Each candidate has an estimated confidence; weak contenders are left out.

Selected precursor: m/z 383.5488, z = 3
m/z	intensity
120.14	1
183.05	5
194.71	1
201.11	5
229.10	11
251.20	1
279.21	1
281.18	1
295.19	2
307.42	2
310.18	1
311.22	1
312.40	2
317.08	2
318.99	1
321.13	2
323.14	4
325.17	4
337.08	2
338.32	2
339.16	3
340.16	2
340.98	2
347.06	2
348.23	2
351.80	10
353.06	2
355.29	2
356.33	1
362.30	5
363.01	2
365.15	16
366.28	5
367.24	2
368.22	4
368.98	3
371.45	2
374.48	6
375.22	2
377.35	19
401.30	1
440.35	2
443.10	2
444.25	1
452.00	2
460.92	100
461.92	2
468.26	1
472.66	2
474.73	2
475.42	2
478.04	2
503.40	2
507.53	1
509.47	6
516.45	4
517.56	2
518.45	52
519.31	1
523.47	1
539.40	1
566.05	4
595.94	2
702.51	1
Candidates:
#1 LDFAAQDIKK 50%
#2 other 50%
Observed mass: 1147.625 Da
Peaks accounted for: y8(2+) 460.92; y9(2+) 518.45; b2 229.10; y6(2+) 351.80; a2 201.11

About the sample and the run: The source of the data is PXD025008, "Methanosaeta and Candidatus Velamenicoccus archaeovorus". Recorded for this sample: run type: fraction series; organism: Methanosaeta and Candidatus Velamenicoccus archaeovorus (enrichment culture); material: cells; medium: methanogenic medium with limonene as carbon source; extract: 10 000 S pellet (10kS cells); fraction: gel slice 01. enzyme=trypsin. The peptide ions were fragmented by CID; the mass spectrometer was LTQ Orbitrap Velos. Fragments were measured at unit resolution, so match them within 0.5 m/z.